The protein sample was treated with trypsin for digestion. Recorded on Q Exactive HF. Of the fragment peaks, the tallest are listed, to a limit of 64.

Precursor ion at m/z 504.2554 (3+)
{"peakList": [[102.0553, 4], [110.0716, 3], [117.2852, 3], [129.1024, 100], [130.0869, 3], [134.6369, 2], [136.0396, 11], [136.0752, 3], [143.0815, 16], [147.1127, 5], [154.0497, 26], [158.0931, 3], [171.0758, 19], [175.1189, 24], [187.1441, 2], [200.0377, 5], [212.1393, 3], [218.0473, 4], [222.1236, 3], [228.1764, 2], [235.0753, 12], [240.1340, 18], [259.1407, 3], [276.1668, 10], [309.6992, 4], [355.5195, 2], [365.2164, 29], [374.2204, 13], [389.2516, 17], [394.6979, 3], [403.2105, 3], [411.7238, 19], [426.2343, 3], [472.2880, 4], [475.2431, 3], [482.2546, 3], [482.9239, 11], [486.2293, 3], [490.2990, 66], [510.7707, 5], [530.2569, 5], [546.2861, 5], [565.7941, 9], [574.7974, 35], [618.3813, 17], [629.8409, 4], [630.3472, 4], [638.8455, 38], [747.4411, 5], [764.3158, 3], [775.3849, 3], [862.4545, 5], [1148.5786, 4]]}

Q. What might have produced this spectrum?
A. SM[Oxidation]KGAGTDEKTLTR
Match confidence: 99%

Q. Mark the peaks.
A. immonium E (102.0553), y1-NH3 (158.0931), b2-CH4SO (171.0758), y1 (175.1189), b2 (235.0753), y2-NH3 (259.1407), y2 (276.1668), y5^2 (309.6992), y6-H2O^2 (365.2164), y6^2 (374.2204), y3 (389.2516), y12^3 (426.2343), y4-H2O (472.2880), y13^3 (475.2431), y8^2 (482.2546), prec-CH4SO^3 (482.9239), y4 (490.2990), y9^2 (510.7707), y10^2 (546.2861), y11-H2O^2 (565.7941), y11^2 (574.7974), y5 (618.3813), y12-H2O^2 (629.8409), y12-H2O^2+i (630.3472), y12^2 (638.8455), y6 (747.4411), b8 (764.3158), y7 (862.4545), y11 (1148.5786)